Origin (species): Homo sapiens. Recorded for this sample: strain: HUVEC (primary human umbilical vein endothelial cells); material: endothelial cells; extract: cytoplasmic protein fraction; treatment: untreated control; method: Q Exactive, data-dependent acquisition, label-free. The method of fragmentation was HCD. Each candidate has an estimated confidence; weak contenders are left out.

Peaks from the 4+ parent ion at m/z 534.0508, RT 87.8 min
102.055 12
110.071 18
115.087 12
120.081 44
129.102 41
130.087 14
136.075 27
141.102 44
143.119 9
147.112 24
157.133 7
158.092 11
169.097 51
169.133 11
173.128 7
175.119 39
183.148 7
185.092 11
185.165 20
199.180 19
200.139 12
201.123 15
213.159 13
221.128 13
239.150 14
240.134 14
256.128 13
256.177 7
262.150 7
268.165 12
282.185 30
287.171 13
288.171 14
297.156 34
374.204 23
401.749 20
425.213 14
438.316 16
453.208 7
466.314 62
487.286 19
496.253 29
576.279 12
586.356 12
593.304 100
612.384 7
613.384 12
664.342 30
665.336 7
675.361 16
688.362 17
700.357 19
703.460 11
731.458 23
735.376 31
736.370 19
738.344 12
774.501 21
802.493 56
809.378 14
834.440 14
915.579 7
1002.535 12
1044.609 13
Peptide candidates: {"VRPLPPAAIESPAVAAPAYSR": "very strong"}
Modified residues: none
Chemical formula: C97H157N27O27
Monoisotopic mass: 2132.1742 Da
Precursor mass error: -0.1 ppm
Source protein: Heat shock protein beta-1 (HSPB1, P04792)
Position in protein: 55-75
Protein's organism: Homo sapiens
Observed mass: 2132.174 Da
Order not fixed by the main ion series: V1-R2, P3-L4, P6-A7, P12-A13
Peak labels: [(175.119, "y1"), (262.150, "y2"), (425.213, "y3"), (496.253, "y4"), (593.304, "y5"), (297.156, "y5^2"), (664.342, "y6"), (735.376, "y7"), (834.440, "y8"), (1002.535, "y10"), (256.177, "b2"), (466.314, "b4"), (282.185, "b5^2"), (731.458, "b7"), (802.493, "b8"), (401.749, "b8^2"), (915.579, "b9"), (1044.609, "b10"), (158.092, "y1-NH3"), (576.279, "y5-NH3"), (239.150, "b2-NH3"), (120.081, "b2-NH3^2"), (438.316, "a4"), (703.460, "a7"), (774.501, "a8"), (141.102, "PA-CO internal"), (169.097, "PA internal"), (185.092, "SP internal"), (240.134, "PAA internal"), (256.128, "SPA internal"), (268.165, "PAV internal"), (102.055, "imm. E"), (136.075, "imm. Y")]